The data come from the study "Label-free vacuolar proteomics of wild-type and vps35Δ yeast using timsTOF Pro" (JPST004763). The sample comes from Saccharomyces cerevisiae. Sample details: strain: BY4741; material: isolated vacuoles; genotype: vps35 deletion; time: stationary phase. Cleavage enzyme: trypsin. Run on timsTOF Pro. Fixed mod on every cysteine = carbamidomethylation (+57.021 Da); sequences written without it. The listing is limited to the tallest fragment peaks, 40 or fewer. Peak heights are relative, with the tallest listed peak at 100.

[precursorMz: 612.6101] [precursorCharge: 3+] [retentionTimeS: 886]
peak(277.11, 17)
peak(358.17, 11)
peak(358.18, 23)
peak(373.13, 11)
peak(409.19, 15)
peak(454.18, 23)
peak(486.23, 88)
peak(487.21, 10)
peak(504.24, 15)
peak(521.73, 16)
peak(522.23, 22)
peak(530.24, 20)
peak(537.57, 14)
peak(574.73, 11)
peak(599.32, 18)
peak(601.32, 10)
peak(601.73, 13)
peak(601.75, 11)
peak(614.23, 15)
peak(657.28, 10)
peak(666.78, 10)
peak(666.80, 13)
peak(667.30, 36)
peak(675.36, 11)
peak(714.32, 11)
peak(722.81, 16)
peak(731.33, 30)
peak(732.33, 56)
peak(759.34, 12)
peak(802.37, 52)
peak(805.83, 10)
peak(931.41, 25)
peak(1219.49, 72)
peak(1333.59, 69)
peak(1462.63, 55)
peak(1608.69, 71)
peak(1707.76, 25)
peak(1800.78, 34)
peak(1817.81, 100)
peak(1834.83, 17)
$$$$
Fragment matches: b3-NH3 at 358.18, y3 at 409.19, b4-H2O at 486.23, b4-NH3 at 487.21, b4 at 504.24, y9-NH3++ at 521.73, y9++ at 530.24, b5-H2O at 599.32, y10-NH3++ at 601.73, y5-NH3 at 657.28, y11++ at 666.80, b12++ at 714.32, y12-NH3++ at 722.81, y6 at 731.33, b6-H2O at 759.34, y7 at 802.37, y8 at 931.41, y10 at 1219.49, y13 at 1608.69, y14 at 1707.76
Best candidate: QVFEICQEAGQHMMK (99%)
Modifications: only the fixed ones
Molecular formula: C77H122N22O24S3
Intensity explained: 51%
Bonds covered: 9 of 14
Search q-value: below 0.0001
Precursor neutral mass: 1834.808 Da
Order not fixed by the main ion series: F3-E4, G10-H12, M13-K15